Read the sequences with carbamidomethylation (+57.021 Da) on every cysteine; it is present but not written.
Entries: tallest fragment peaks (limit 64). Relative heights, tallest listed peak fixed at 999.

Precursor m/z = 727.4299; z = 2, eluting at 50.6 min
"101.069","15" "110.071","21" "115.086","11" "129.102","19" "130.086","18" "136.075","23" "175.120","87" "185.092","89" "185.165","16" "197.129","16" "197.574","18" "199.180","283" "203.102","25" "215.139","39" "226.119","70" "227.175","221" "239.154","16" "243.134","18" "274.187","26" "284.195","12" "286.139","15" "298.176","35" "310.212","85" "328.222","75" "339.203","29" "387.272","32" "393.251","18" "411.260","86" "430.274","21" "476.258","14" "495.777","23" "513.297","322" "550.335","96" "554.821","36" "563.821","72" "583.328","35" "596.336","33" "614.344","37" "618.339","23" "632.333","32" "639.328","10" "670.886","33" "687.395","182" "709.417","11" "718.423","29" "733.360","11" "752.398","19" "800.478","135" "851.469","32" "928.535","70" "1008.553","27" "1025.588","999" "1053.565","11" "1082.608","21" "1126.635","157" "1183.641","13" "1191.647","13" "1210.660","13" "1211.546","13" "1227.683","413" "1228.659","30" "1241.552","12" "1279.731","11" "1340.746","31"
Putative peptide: ILTTPQLHYLVR
Confidence: confident
Modifications: none; Chemical formula: C68H112N18O17; Error: -0.0 ppm; Intensity explained: 87%; Cleavages seen: 11 of 11; Species: Sordaria macrospora
Ion assignments: y1 (175.120), y2 (274.187), y3 (387.272), y4 (550.335), y5 (687.395), y6 (800.478), y7 (928.535), y8 (1025.588), y8++ (513.297), y9 (1126.635), y9++ (563.821), y10 (1227.683), y10++ (614.344), y11++ (670.886), b2 (227.175), b3 (328.222), b11 (1279.731), y8-NH3 (1008.553), y9-H2O++ (554.821), y10-NH3 (1210.660), b3-H2O (310.212), b4-H2O (411.260), a2 (199.180), parent-H2O++ (718.423), TT-H2O internal (185.092), LT-H2O internal (197.129), TT internal (203.102), LT internal (215.139), PQ internal (226.119), PQL internal (339.203), PQLH internal (476.258), PQLHY internal (639.328), imm. Q (101.069), imm. H (110.071), imm. Y (136.075)

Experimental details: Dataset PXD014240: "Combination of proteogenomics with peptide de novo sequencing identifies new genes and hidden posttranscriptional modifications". This sample is of Sordaria macrospora origin. Experimental condition: strain: R19027 (wild type); genotype: wild type; genome: PRJNA391581; material: mycelium; time: 7 days; medium: BMM liquid medium; method: trypsin digestion, pH 8. Digest: trypsin.